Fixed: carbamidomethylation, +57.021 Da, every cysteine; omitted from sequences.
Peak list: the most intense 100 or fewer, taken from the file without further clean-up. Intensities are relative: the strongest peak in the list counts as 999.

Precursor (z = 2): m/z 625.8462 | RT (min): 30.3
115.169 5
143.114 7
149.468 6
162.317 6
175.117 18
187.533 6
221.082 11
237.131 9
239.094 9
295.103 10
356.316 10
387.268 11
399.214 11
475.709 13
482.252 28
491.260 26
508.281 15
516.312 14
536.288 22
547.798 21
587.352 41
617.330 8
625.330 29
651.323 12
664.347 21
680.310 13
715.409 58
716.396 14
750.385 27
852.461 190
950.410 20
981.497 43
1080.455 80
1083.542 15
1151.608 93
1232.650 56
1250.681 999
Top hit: VGIEHQAELVR (almost certain)
Modified residues: none; Chemical formula: C54H91N17O17; Calculated mass: 1249.6779 Da; Explained intensity: 81%; Cleavages seen: 9 of 10; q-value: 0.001; Species: Drosophila melanogaster; Specificity: one end was not made by the enzyme
Assigned peaks:
| m/z | ion |
|---|---|
| 175.117 | y1 |
| 387.268 | y3 |
| 482.252 | y8-H2O(2+) |
| 491.260 | y8(2+) |
| 516.312 | y4 |
| 536.288 | b5 |
| 547.798 | y9(2+) |
| 587.352 | y5 |
| 617.330 | p-NH3(2+) |
| 664.347 | b6 |
| 715.409 | y6 |
| 852.461 | y7 |
| 981.497 | y8 |
| 1151.608 | y10 |
| 1250.681 | p |

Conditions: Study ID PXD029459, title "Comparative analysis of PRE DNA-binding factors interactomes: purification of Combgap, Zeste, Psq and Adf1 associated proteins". The sample was prepared from Drosophila melanogaster. Proteins were subjected to digestion with trypsin. Which instrument? Orbitrap Fusion Lumos.